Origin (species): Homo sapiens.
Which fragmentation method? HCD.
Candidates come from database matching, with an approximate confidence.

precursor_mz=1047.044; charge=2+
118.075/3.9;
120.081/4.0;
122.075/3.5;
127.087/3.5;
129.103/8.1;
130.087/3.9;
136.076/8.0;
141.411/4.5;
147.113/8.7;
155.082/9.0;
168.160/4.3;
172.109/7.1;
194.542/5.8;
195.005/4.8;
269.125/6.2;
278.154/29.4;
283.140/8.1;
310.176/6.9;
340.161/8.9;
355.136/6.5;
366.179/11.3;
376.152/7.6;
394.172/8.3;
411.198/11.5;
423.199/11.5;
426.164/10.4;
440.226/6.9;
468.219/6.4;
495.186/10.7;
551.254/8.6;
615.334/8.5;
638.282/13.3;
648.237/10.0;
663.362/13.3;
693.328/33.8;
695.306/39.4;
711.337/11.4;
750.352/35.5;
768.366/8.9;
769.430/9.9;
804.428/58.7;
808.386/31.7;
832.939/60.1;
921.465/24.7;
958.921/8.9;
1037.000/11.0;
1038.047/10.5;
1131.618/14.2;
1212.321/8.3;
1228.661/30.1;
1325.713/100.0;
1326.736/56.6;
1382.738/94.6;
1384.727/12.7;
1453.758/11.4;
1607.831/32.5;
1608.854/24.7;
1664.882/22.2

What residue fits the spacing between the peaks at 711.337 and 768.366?
A residue mass of 57.021, that of glycine (G), matches the observed gap of 57.029.

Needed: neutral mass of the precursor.
With 1.00728 as the proton mass, (m/z − 1.00728) × 2 = 2092.073 Da.

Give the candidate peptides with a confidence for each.
GGGGSLGPGAGPPPLLLGSASDMK
How sure: almost certain

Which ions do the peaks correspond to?
| m/z | ion |
|---|---|
| 147.113 | y(1) |
| 278.154 | y(2) |
| 551.254 | y(5) |
| 638.282 | y(6) |
| 695.306 | y(7) |
| 808.386 | y(8) |
| 921.465 | y(9) |
| 1131.618 | y(11) |
| 1228.661 | y(12) |
| 1325.713 | y(13) |
| 663.362 | y(13)^2+ |
| 1382.738 | y(14) |
| 1453.758 | y(15) |
| 1607.831 | y(17) |
| 804.428 | y(17)^2+ |
| 1664.882 | y(18) |
| 832.939 | y(18)^2+ |
| 711.337 | b(10) |
| 768.366 | b(11) |
| 129.103 | y(1)-18 |
| 130.087 | y(1)-17 |
| 376.152 | y(3)-17 |
| 411.198 | b(6)-18 |
| 468.219 | b(7)-18 |
| 693.328 | b(10)-18 |
| 750.352 | b(11)-18 |
| 1038.047 | parent-18^2+ |
| 127.087 | int GP-28 |
| 155.082 | int GP |
| 283.140 | int GPGA |

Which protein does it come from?
Protein FAM43A (FAM43A, Q8N2R8), residues 327 to 350.